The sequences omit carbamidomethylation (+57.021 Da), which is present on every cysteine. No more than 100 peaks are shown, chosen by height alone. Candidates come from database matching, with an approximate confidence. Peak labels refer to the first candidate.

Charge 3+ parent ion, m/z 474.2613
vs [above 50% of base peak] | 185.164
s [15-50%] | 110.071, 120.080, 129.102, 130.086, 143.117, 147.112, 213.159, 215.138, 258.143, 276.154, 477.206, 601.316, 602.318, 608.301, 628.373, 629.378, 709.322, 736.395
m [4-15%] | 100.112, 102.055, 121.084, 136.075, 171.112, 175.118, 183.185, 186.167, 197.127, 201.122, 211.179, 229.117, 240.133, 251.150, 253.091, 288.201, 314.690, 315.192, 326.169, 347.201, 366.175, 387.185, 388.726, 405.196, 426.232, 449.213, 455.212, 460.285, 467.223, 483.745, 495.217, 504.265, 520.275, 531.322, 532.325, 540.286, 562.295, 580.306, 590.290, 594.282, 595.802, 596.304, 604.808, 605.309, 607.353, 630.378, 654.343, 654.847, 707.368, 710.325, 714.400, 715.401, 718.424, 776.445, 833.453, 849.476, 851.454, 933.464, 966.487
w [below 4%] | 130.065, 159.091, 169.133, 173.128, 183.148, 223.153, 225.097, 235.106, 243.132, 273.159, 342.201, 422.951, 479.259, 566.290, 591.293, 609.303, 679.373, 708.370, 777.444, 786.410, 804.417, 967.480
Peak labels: 147.112 y1; 276.154 y2; 405.196 y3; 504.265 y4; 601.316 y5; 714.400 y6; 851.454 y7; 426.232 y7++; 966.487 y8; 483.745 y8++; 540.286 y9++; 604.808 y10++; 654.343 y11++; 213.159 b2; 342.201 b3; 707.368 b6; 129.102 y1-H2O; 130.086 y1-NH3; 258.143 y2-H2O; 387.185 y3-H2O; 833.453 y7-H2O; 595.802 y10-H2O++; 185.164 a2; 679.373 a6; 326.169 int(PVE); 366.175 int(LDH); 455.212 int(PVEE); 479.259 int(LDHL); 495.217 int(ELDH); 102.055 imm E; 110.071 imm H; 186.167 a2 isotope; 596.304 y10-H2O++ isotope; 602.318 y5 isotope; 605.309 y10++ isotope; 654.847 y11++ isotope; 708.370 b6 isotope; 715.401 y6 isotope
Candidate sequences:
1. LVELDHLPVEEK: 99%
PTMs: none
Molecular formula: C64H105N15O21
Calculated monoisotopic mass: 1419.7609 Da
Precursor mass error: +0.8 ppm
Cleavages seen: 11 of 11

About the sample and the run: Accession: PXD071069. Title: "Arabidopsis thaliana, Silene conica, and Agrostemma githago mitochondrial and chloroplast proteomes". The study asks how loss of mitochondrial tRNA and ribosomal protein genes has reshaped the mitochondrial translation machinery, by comparing proteomes of purified mitochondria, purified chloroplasts and total leaf tissue across flowering plants with different mitochondrial gene content. Two biological replicates were taken per species and sample type. This subset holds the Arabidopsis thaliana purified chloroplast replicates. Recorded for this sample: organism: Arabidopsis thaliana; strain: Col-0; material: purified chloroplasts from rosette leaves; time: about 9 weeks after sowing; medium: potting mix, short day (10 h light); extract: PreOmics iST lysis, S-trap tryptic digest. The proteins underwent trypsin digestion. Fragmentation: HCD; instrument: Q Exactive HF.